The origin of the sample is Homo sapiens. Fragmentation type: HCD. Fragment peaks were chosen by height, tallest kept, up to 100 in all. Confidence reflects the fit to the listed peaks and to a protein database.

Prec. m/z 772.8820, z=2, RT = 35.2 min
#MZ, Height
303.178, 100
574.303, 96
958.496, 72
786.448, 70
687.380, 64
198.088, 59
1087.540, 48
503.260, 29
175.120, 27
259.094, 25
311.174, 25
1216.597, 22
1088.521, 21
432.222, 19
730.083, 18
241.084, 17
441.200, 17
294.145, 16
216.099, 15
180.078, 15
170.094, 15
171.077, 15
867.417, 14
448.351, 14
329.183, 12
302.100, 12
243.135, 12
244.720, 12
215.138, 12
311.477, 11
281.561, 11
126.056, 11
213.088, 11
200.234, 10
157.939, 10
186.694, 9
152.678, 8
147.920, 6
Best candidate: QSIEEGDVLAAEQR
Chance of being right: 99%
Modified residues: none; Precursor error: +1.1 ppm; Bond coverage: 11 of 13; Species: Homo sapiens
Matched peaks: y1 175.120, y2 303.178, y3 432.222, y4 503.260, y5 574.303, y6 687.380, y7 786.448, y9 958.496, y10 1087.540, y11 1216.597, b2 216.099, b3 329.183, b2-H2O 198.088, b3-H2O 311.174, b4-NH3 441.200, internal IE-CO 215.138, internal EE-H2O 241.084, internal IE 243.135, internal EE 259.094, internal EGD 302.100